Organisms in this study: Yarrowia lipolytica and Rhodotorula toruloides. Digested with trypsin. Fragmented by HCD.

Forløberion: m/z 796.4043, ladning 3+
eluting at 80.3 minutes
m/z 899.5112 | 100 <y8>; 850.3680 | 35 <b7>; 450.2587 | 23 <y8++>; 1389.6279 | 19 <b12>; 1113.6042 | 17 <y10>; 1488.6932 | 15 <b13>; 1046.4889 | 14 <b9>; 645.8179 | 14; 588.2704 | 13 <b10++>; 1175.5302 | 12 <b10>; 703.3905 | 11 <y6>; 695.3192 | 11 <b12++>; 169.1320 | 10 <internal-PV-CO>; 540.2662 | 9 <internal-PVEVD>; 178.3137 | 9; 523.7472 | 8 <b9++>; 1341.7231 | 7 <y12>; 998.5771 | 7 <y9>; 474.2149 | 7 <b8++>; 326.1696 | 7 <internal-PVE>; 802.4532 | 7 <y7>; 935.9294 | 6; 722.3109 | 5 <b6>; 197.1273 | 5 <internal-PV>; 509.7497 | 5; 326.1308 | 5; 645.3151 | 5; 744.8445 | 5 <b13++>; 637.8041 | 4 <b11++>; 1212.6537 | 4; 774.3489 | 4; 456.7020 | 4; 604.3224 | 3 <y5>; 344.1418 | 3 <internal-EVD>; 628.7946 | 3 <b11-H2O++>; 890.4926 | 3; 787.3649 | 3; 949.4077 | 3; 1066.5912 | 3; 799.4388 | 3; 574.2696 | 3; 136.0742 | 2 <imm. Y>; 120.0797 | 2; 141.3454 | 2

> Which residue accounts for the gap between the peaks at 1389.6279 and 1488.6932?
Here the gap is 99.0653, a match for valine (V) with its residue mass of 99.0684.

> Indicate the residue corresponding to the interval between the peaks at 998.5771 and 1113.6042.
A residue mass of 115.0269, that of aspartate (D), matches the observed gap of 115.0271.

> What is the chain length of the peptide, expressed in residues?
21 residues long.

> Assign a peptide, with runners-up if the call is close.
GTYREDQPVEVDVPVVNALMR
Reliability: very high

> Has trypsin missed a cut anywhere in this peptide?
Yes, 1: after R4.

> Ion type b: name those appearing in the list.
b6, b7, b8, b9, b10, b11, b12 and b13.